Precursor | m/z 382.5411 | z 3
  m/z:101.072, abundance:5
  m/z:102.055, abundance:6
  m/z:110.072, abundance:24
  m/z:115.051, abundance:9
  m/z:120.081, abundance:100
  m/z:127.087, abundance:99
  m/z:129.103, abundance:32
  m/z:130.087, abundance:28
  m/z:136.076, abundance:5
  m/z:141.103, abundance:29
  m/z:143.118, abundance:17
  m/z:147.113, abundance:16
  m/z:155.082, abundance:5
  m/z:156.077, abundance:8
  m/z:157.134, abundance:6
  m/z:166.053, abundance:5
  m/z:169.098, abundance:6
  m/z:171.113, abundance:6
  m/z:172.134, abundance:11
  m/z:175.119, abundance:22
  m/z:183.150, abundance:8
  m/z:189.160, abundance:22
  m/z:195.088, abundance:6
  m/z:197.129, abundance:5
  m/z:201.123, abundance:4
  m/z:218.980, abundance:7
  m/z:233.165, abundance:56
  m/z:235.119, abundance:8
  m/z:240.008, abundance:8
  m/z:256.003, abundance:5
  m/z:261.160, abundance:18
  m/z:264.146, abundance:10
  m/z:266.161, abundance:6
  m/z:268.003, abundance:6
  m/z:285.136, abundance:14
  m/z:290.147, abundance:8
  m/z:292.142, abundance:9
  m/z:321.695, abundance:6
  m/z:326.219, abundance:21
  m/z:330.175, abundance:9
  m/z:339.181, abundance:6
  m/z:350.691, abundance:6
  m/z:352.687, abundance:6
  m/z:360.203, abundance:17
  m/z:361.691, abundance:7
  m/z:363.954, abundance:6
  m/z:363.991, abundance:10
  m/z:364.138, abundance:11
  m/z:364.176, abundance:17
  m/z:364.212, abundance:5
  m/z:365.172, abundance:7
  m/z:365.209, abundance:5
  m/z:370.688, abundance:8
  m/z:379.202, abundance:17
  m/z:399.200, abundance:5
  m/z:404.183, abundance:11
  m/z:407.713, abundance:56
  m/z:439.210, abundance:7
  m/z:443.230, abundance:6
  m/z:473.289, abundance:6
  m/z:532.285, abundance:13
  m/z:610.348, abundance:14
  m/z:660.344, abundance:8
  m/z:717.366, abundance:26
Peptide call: FIAPGQK[+114.0429]DR (confidence 99%)
Modifications: a diglycine remnant of ubiquitin on K7
Precursor mass error: +2.2 ppm
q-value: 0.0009
From protein: Asparaginyl-tRNA synthetase (NARS2, Q96I59)
Protein positions: 301-309
Taxon: Homo sapiens
Precursor neutral mass: 1144.601 Da
Fragment ions:
  m/z:101.072, abundance:5, assignment:immonium Q
  m/z:102.055, abundance:6, assignment:unknown
  m/z:110.072, abundance:24, assignment:unknown
  m/z:115.051, abundance:9, assignment:unknown
  m/z:120.081, abundance:100, assignment:immonium F
  m/z:127.087, abundance:99, assignment:unknown
  m/z:129.103, abundance:32, assignment:unknown
  m/z:130.087, abundance:28, assignment:unknown
  m/z:136.076, abundance:5, assignment:unknown
  m/z:141.103, abundance:29, assignment:unknown
  m/z:143.118, abundance:17, assignment:unknown
  m/z:147.113, abundance:16, assignment:unknown
  m/z:155.082, abundance:5, assignment:unknown
  m/z:156.077, abundance:8, assignment:unknown
  m/z:157.134, abundance:6, assignment:unknown
  m/z:166.053, abundance:5, assignment:unknown
  m/z:169.098, abundance:6, assignment:unknown
  m/z:171.113, abundance:6, assignment:unknown
  m/z:172.134, abundance:11, assignment:unknown
  m/z:175.119, abundance:22, assignment:y1
  m/z:183.150, abundance:8, assignment:unknown
  m/z:189.160, abundance:22, assignment:unknown
  m/z:195.088, abundance:6, assignment:unknown
  m/z:197.129, abundance:5, assignment:unknown
  m/z:201.123, abundance:4, assignment:unknown
  m/z:218.980, abundance:7, assignment:unknown
  m/z:233.165, abundance:56, assignment:a2
  m/z:235.119, abundance:8, assignment:unknown
  m/z:240.008, abundance:8, assignment:unknown
  m/z:256.003, abundance:5, assignment:unknown
  m/z:261.160, abundance:18, assignment:b2
  m/z:264.146, abundance:10, assignment:unknown
  m/z:266.161, abundance:6, assignment:unknown
  m/z:268.003, abundance:6, assignment:unknown
  m/z:285.136, abundance:14, assignment:unknown
  m/z:290.147, abundance:8, assignment:y2
  m/z:292.142, abundance:9, assignment:unknown
  m/z:321.695, abundance:6, assignment:unknown
  m/z:326.219, abundance:21, assignment:unknown
  m/z:330.175, abundance:9, assignment:unknown
  m/z:339.181, abundance:6, assignment:unknown
  m/z:350.691, abundance:6, assignment:unknown
  m/z:352.687, abundance:6, assignment:unknown
  m/z:360.203, abundance:17, assignment:unknown
  m/z:361.691, abundance:7, assignment:unknown
  m/z:363.954, abundance:6, assignment:unknown
  m/z:363.991, abundance:10, assignment:unknown
  m/z:364.138, abundance:11, assignment:unknown
  m/z:364.176, abundance:17, assignment:unknown
  m/z:364.212, abundance:5, assignment:unknown
  m/z:365.172, abundance:7, assignment:unknown
  m/z:365.209, abundance:5, assignment:unknown
  m/z:370.688, abundance:8, assignment:unknown
  m/z:379.202, abundance:17, assignment:unknown
  m/z:399.200, abundance:5, assignment:y6-NH3^2+
  m/z:404.183, abundance:11, assignment:unknown
  m/z:407.713, abundance:56, assignment:y6^2+
  m/z:439.210, abundance:7, assignment:unknown
  m/z:443.230, abundance:6, assignment:y7^2+
  m/z:473.289, abundance:6, assignment:unknown
  m/z:532.285, abundance:13, assignment:y3
  m/z:610.348, abundance:14, assignment:unknown
  m/z:660.344, abundance:8, assignment:y4
  m/z:717.366, abundance:26, assignment:y5

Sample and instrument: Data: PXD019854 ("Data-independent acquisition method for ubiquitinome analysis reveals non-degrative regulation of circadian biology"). Sample from Homo sapiens. The sample: strain: U2OS; material: cells; treatment: MG132 (proteasome inhibitor); dose: 10 µM; time: 4 h; medium: DMEM with 10% fetal bovine serum; extract: diGly (K-ε-GG) antibody enrichment; fraction: pool P1. Enzyme used for proteolysis: trypsin. Instrument: Q Exactive; fragmentation: HCD.